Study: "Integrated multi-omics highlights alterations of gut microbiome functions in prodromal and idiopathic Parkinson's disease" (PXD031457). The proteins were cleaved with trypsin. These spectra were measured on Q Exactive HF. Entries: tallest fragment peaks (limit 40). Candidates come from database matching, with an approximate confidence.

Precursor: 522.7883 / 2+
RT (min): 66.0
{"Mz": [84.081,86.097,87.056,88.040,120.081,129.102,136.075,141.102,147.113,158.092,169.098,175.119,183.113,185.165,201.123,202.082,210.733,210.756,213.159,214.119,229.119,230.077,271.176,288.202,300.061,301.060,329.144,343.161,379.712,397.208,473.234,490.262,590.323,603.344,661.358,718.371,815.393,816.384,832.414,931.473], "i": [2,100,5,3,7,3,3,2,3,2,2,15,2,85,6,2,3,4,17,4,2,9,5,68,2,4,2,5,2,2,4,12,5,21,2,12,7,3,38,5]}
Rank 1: LVNDISDLR - 99%
Modified residues: none; Elemental formula: C44H77N13O16; Mass error: +0.9 ppm; Explained intensity: 89%; Residues whose order the peaks leave open: L1-V2, S6-D7
Matched peaks: y_1 +R at 175.119, y_2 +L at 288.202, y_4 +SD at 490.262, y_5 +I at 603.344, y_6 +D at 718.371, y_7 +N at 832.414, b_2 +LV at 213.159, y_1-NH3 at 158.092, y_2-NH3 at 271.176, y_4-NH3 at 473.234, y_7-NH3 at 815.393, a_2 at 185.165, int. IS-H2O at 183.113, int. IS at 201.123, int. ND-CO at 202.082, int. VN at 214.119, int. DI at 229.119, int. ND at 230.077, int. VND at 329.144, int. NDI at 343.161, immonium L/I at 86.097, immonium N at 87.056, immonium D at 88.040